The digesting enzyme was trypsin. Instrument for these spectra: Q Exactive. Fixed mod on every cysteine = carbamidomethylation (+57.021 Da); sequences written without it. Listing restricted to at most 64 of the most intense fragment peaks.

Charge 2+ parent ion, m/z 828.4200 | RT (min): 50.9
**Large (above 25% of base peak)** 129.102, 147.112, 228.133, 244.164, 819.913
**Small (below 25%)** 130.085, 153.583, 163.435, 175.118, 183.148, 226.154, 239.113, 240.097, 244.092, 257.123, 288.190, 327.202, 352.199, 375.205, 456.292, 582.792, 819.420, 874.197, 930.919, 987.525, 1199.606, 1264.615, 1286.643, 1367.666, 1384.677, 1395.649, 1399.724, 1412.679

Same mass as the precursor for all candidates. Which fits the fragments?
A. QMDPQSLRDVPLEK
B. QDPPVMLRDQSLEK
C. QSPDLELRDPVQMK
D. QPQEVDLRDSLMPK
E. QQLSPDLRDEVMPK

Choose E, QQLSPDLRDEVMPK. Matching b and y ions: 1 for A, 2 for B, 1 for C, 4 for D and 9 for E.

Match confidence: high
Peak assignments: 129.102 y1-H2O | 130.085 y1-NH3 | 147.112 y1 | 226.154 y2-H2O | 239.113 b2-H2O | 240.097 b2-NH3 | 244.164 y2 | 257.123 b2 | 352.199 b3-H2O | 375.205 y3 | 819.420 prec-H2O 2+ | 819.913 prec-NH3 2+ | 987.525 y8 | 1199.606 y10 | 1264.615 b11-NH3 | 1286.643 y11 | 1384.677 a12 | 1395.649 b12-NH3 | 1399.724 y12 | 1412.679 b12